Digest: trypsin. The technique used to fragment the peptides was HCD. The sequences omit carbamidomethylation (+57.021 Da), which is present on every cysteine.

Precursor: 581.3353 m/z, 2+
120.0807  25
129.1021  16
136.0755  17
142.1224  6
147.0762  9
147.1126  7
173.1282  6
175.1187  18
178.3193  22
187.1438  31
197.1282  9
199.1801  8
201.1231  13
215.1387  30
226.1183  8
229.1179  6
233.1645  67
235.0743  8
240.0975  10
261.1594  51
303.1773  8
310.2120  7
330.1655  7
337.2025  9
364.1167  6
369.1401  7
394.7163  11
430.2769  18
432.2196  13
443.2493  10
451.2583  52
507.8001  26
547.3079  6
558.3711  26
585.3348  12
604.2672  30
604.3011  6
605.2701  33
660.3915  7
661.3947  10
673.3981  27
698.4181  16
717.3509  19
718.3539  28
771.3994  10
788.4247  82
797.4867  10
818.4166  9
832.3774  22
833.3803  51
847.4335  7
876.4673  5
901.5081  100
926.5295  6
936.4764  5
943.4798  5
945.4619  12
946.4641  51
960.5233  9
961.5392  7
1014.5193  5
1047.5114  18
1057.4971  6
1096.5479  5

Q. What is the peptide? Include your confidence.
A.
- FLIDDKGVVR 99%

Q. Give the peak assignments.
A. F immonium (120.0807); y1 (175.1187); internal-ID-CO (201.1231); internal-ID (229.1179); a2 (233.1645); b2 (261.1594); y6^2 (337.2025); y7^2 (394.7163); y4 (430.2769); y8^2 (451.2583); y9^2 (507.8001); y5 (558.3711); b5 (604.3011); y6 (673.3981); b7-H2O (771.3994); y7 (788.4247); y8 (901.5081)